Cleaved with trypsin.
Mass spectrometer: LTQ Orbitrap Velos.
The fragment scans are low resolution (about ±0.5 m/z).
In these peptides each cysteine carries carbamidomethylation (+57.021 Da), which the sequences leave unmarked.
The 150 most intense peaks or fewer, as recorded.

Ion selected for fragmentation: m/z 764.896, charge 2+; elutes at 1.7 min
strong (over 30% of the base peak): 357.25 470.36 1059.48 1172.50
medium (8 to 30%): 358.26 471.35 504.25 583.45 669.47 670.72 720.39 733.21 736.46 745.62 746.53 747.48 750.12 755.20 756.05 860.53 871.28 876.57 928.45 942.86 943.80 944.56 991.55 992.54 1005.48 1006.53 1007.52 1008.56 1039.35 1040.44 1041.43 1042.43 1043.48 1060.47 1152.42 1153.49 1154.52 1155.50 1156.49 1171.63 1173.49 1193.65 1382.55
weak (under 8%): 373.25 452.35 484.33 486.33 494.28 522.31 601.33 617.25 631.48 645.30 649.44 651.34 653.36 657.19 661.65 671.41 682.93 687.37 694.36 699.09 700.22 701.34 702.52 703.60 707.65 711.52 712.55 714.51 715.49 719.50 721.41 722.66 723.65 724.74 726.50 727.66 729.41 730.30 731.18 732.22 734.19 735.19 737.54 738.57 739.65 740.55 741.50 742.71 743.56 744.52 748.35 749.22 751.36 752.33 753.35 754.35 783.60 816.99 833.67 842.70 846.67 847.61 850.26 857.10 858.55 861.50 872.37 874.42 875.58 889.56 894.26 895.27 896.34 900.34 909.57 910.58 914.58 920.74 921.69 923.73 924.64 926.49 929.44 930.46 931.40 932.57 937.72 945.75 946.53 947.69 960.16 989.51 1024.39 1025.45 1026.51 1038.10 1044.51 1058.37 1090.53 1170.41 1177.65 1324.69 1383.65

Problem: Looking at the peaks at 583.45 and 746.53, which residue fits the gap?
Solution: Observed 163.08, residue mass 163.06, matched to tyrosine (Y).

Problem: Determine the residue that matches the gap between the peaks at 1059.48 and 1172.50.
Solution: The two peaks differ by 113.02; this matches leucine or isoleucine (L/I), residue mass 113.08.

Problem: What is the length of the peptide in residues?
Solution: Peptide length = 13 residues.

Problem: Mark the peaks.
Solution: 357.25 (y3+) | 358.26 (y3+ iso1) | 452.35 (y4-H2O+) | 470.36 (y4+) | 471.35 (y4+ iso1) | 494.28 (a5+) | 504.25 (b5-H2O+) | 522.31 (b5+) | 583.45 (y5+) | 651.34 (b6-H2O+) | 736.46 (y12++) | 746.53 (y6+) | 860.53 (y7+) | 861.50 (y7+ iso1) | 928.45 (b8-H2O+) | 1007.52 (y8+) | 1008.56 (y8+ iso1) | 1042.43 (b9-NH3+) | 1043.48 (b9-NH3+ iso1) | 1059.48 (b9+) | 1060.47 (b9+ iso1) | 1154.52 (b10-H2O+) | 1172.50 (b10+) | 1173.49 (b10+ iso1) | 1193.65 (y10+) | 1382.55 (b12+) | 1383.65 (b12+ iso1)

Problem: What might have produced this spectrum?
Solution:
1. GMFSVM(ox)NYLLPLK: 99%

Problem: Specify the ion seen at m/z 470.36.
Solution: Assignment for m/z 470.36: y4+, i.e. the last 4 residues (LPLK), charge 1+.

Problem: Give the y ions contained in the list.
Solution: y3, y4, y5, y6, y7, y8, y10 and y12.

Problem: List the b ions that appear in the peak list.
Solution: b5, b9, b10 and b12.